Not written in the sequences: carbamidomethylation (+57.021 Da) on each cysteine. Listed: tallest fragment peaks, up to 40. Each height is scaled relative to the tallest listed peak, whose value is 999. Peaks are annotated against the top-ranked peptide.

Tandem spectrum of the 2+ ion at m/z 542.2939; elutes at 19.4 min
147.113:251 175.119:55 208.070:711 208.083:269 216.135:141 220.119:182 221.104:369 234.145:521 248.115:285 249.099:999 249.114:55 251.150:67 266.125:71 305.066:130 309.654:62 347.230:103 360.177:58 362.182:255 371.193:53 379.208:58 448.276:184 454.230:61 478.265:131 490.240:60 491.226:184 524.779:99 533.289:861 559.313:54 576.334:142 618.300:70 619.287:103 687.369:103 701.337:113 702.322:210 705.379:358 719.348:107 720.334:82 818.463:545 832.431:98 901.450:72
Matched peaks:
- y1 +K, 147.11
- y2 +S, 234.15
- y3 +L, 347.23
- y4 +T, 448.28
- y5 +Q, 576.33
- y6 +E, 705.38
- y7 +L, 818.46
- y8++ +H, 478.27
- b2 +QH, 266.13
- b3 +L, 379.21
- y2-H2O, 216.14
- y5-NH3, 559.31
- y6-H2O, 687.37
- b2-H2O, 248.12
- b2-NH3, 249.10
- b3-NH3, 362.18
- b4-H2O, 490.24
- b4-NH3, 491.23
- b5-H2O, 618.30
- b5-NH3, 619.29
- b5-H2O++, 309.65
- b6-H2O, 719.35
- b6-NH3, 720.33
- b6-H2O++, 360.18
- b7-H2O, 832.43
- prec-H2O++, 533.29
- HL internal, 251.15
- LEQ internal, 371.19
Leading candidate: QHLEQTLSK [firm, 99%]
Modified residues: none
Elemental formula: C46H78N14O16
Calculated mass: 1082.5720 Da
Intensity explained: 72%
Measured neutral mass: 1082.573 Da

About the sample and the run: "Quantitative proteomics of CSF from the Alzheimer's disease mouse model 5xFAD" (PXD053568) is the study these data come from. Origin (species): Mus musculus. The study tests how amyloid pathology in the 5xFAD Alzheimer's disease mouse model changes the cerebrospinal fluid proteome, using an improved CSF collection method. CSF from 7-month-old 5xFAD mice and wild-type littermates (n = 5 each) was analysed by label-free LC-MS/MS with both data-dependent and data-independent acquisition. Sample conditions: material: cerebrospinal fluid. Digestion: trypsin. The spectra come from Q Exactive HF, and fragmentation was by HCD.